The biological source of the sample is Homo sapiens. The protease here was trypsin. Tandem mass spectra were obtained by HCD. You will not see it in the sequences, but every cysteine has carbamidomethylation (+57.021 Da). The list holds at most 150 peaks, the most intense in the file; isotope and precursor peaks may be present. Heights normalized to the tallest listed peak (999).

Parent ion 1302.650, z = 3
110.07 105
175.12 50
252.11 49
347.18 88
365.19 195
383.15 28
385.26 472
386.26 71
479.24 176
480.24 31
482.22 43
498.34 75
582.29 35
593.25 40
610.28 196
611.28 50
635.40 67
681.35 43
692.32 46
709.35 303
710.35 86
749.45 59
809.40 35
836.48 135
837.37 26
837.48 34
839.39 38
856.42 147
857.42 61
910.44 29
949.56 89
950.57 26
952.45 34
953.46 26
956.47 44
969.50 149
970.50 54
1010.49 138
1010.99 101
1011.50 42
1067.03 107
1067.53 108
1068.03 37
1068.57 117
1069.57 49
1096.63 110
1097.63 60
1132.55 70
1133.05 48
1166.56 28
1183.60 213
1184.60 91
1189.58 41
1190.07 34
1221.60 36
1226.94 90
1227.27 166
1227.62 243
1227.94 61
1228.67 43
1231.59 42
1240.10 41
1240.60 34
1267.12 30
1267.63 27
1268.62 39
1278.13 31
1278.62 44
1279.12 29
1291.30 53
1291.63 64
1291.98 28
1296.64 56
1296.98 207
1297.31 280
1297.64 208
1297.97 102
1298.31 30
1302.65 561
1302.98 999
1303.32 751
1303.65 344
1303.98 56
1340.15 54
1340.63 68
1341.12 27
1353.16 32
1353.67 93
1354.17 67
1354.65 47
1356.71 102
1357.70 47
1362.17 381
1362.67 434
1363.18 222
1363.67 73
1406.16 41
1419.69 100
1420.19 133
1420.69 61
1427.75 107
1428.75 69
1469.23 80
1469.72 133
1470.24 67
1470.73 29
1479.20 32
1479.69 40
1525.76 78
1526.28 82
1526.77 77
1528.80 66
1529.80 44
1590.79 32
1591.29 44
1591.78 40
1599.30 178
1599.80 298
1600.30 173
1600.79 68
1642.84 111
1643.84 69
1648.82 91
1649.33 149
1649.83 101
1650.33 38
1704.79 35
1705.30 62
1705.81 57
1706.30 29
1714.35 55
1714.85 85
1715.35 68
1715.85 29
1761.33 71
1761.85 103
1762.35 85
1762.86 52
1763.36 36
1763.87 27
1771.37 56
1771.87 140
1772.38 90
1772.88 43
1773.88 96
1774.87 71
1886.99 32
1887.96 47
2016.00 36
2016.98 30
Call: NLHNMVFIVDPAHETTAELMNTAEMFLSNHIPLR
Certainty: 99%
Molecular formula: C172H269N47O51S3; Monoisotopic mass: 3904.9063 Da; Protein match: UDP-glucose:glycoprotein glucosyltransferase 1 (UGGT1, Q9NYU2); Protein's organism: Homo sapiens; Precursor neutral mass: 3904.928 Da; Order taken from the database: N1-L2, P11-A12, H13-E14, P32-L33
Annotation:
| m/z | ion |
|---|---|
| 110.07 | imm. H |
| 175.12 | y1 |
| 252.11 | int(HN) |
| 347.18 | b3-H2O |
| 365.19 | b3 |
| 383.15 | int(HNM) |
| 385.26 | y3 |
| 386.26 | y3 isotope |
| 479.24 | b4 |
| 480.24 | b4 isotope |
| 482.22 | int(HNMV) |
| 498.34 | y4 |
| 582.29 | a5 |
| 593.25 | b5-NH3 |
| 610.28 | b5 |
| 611.28 | b5 isotope |
| 635.40 | y5 |
| 681.35 | a6 |
| 692.32 | b6-NH3 |
| 709.35 | b6 |
| 710.35 | b6 isotope |
| 749.45 | y6 |
| 809.40 | b14 2+ |
| 836.48 | y7 |
| 837.48 | y7 isotope |
| 839.39 | b7-NH3 |
| 856.42 | b7 |
| 857.42 | b7 isotope |
| 910.44 | b16 2+ |
| 949.56 | y8 |
| 950.57 | y8 isotope |
| 969.50 | b8 |
| 970.50 | b8 isotope |
| 1010.49 | b18 2+ |
| 1010.99 | b18 2+ isotope |
| 1011.50 | b18 2+ 2nd isotope |
| 1067.03 | b19 2+ |
| 1067.53 | b19 2+ isotope |
| 1068.03 | b19 2+ 2nd isotope |
| 1068.57 | b9 |
| 1069.57 | b9 isotope |
| 1096.63 | y9 |
| 1097.63 | y9 isotope |
| 1132.55 | b20 2+ |
| 1133.05 | b20 2+ isotope |
| 1166.56 | b10-NH3 |
| 1183.60 | b10 |
| 1184.60 | b10 isotope |
| 1189.58 | b21 2+ |
| 1190.07 | b21 2+ isotope |
| 1226.94 | y32 3+ |
| 1227.27 | y32 3+ isotope |
| 1231.59 | b22-NH3 2+ |
| 1240.10 | b22 2+ |
| 1240.60 | b22 2+ isotope |
| 1278.13 | y22 2+ |
| 1296.64 | parent-H2O 3+ |
| 1296.98 | parent-NH3 3+ |
| 1297.31 | parent-NH3 3+ isotope |
| 1297.64 | parent-NH3 3+ 2nd isotope |
| 1297.97 | parent-NH3 3+ 3rd isotope |
| 1302.65 | parent 3+ |
| 1302.98 | parent 3+ isotope |
| 1303.32 | parent 3+ 2nd isotope |
| 1303.65 | parent 3+ 3rd isotope |
| 1340.15 | b24 2+ |
| 1353.16 | y24-H2O 2+ |
| 1353.67 | y24-NH3 2+ |
| 1354.17 | y24-NH3 2+ isotope |
| 1356.71 | y11 |
| 1357.70 | y11 isotope |
| 1362.17 | y24 2+ |
| 1362.67 | y24 2+ isotope |
| 1363.18 | y24 2+ 2nd isotope |
| 1419.69 | y25 2+ |
| 1420.19 | y25 2+ isotope |
| 1420.69 | y25 2+ 2nd isotope |
| 1427.75 | y12 |
| 1428.75 | y12 isotope |
| 1469.23 | y26 2+ |
| 1469.72 | y26 2+ isotope |
| 1479.20 | b26 2+ |
| 1525.76 | y27 2+ |
| 1528.80 | y13 |
| 1529.80 | y13 isotope |
| 1590.79 | y28-NH3 2+ |
| 1591.29 | y28-NH3 2+ isotope |
| 1591.78 | y28-NH3 2+ 2nd isotope |
| 1599.30 | y28 2+ |
| 1599.80 | y28 2+ isotope |
| 1600.30 | y28 2+ 2nd isotope |
| 1600.79 | y28 2+ 3rd isotope |
| 1642.84 | y14 |
| 1643.84 | y14 isotope |
| 1648.82 | y29 2+ |
| 1649.33 | y29 2+ isotope |
| 1649.83 | y29 2+ 2nd isotope |
| 1650.33 | y29 2+ 3rd isotope |
| 1704.79 | b30 2+ |
| 1705.30 | b30 2+ isotope |
| 1705.81 | b30 2+ 2nd isotope |
| 1706.30 | b30 2+ 3rd isotope |
| 1714.35 | y30 2+ |
| 1714.85 | y30 2+ isotope |
| 1715.35 | y30 2+ 2nd isotope |
| 1715.85 | y30 2+ 3rd isotope |
| 1761.33 | b31 2+ |
| 1761.85 | b31 2+ isotope |
| 1762.35 | b31 2+ 2nd isotope |
| 1762.86 | b31 2+ 3rd isotope |
| 1771.37 | y31 2+ |
| 1771.87 | y31 2+ isotope |
| 1772.38 | y31 2+ 2nd isotope |
| 1772.88 | y31 2+ 3rd isotope |
| 1773.88 | y15 |
| 1774.87 | y15 isotope |
| 1886.99 | y16 |
| 2016.00 | y17 |